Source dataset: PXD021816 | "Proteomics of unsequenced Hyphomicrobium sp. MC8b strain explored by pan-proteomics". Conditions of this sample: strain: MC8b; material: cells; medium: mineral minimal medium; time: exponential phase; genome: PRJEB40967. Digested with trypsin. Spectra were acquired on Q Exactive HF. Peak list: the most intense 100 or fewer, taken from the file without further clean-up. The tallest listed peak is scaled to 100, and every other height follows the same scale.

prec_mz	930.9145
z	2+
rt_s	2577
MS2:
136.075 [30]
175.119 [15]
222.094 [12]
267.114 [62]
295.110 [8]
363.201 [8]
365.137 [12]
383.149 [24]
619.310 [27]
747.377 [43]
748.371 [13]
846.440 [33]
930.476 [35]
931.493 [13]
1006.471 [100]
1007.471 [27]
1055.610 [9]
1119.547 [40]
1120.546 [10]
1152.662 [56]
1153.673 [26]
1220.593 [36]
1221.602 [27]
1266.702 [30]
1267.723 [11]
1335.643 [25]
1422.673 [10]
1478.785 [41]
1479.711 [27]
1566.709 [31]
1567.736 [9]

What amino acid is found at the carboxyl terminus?
Residue: arginine (R).

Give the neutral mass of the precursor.
1859.814 Da, the result of (m/z minus 1.00728) times 2.

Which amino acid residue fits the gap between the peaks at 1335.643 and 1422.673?
The residue mass of serine (S) is 87.032, which matches the gap of 87.030.

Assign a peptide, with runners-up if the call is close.
MYSGSDTLC(cam)VQNAATSR
Match confidence: 99%

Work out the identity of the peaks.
{"1006.471": "y9", "267.114": "a2", "747.377": "y7", "1119.547": "y10", "1220.593": "y11", "846.440": "y8", "1566.709": "y15", "136.075": "imm Y", "619.310": "y6", "1221.602": "y11 iso1", "1479.711": "y14", "1007.471": "y9 iso1", "1335.643": "y12", "175.119": "y1", "1422.673": "y13", "1120.546": "y10 iso1", "363.201": "y3", "295.110": "b2"}

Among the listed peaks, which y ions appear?
y1, y3, y6, y7, y8, y9, y10, y11, y12, y13, y14 and y15.